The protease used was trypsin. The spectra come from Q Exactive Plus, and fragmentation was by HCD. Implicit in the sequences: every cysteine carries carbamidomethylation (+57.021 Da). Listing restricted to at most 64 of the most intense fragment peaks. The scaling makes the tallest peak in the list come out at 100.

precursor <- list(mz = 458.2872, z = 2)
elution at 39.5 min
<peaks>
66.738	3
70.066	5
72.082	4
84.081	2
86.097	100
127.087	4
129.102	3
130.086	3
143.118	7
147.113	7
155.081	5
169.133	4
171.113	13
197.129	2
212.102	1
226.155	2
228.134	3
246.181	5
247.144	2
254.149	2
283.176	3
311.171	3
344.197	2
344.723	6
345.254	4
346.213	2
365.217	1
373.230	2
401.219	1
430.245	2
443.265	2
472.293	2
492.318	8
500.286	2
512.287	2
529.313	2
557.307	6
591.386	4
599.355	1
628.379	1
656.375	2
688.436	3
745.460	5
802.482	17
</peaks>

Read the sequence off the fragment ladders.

Precursor m/z 458.2872, charge 2+, neutral mass 914.560 Da.

y ladder (C-terminus first), start = water + proton (19.018):
y1 147.113: +128.095 = K
y2 246.181: +99.068 = V
y3 345.254: +99.073 = V
y4 492.318: +147.064 = F
y5 591.386: +99.068 = V
y6 688.436: +97.050 = P
y7 745.460: +57.024 = G
y8 802.482: +57.022 = G
Difference between MH+ and the last y ion: 113.09 = L/I

b series from the N-terminal end, starting value H+ (1.007):
b2 171.113: +170.106 = a gap that may be A + V, or G + L/I (this step gives no order)
b3 228.134: +57.021 = G

Matched peptide: LGGPVFVVK. Calculated mass: 914.559 Da. The masses do not tell L from I, so that choice is not read from the ladders.

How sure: 0.99
Peak annotations: 70.066 P immonium, 72.082 V immonium, 84.081 K-NH3 immonium, 86.097 L/I immonium, 127.087 GP-CO internal, 129.102 y1-H2O, 130.086 y1-NH3, 143.118 a2, 147.113 y1, 155.081 GP internal, 169.133 PV-CO internal, 171.113 b2, 197.129 PV internal, 212.102 GGP internal, 228.134 b3, 246.181 y2, 247.144 VF internal, 254.149 GPV internal, 311.171 GGPV internal, 344.197 PVF internal, 344.723 y6(2+), 345.254 y3, 346.213 VFV internal, 373.230 y7(2+), 401.219 GPVF internal, 443.265 PVFV internal, 492.318 y4, 591.386 y5, 688.436 y6, 745.460 y7, 802.482 y8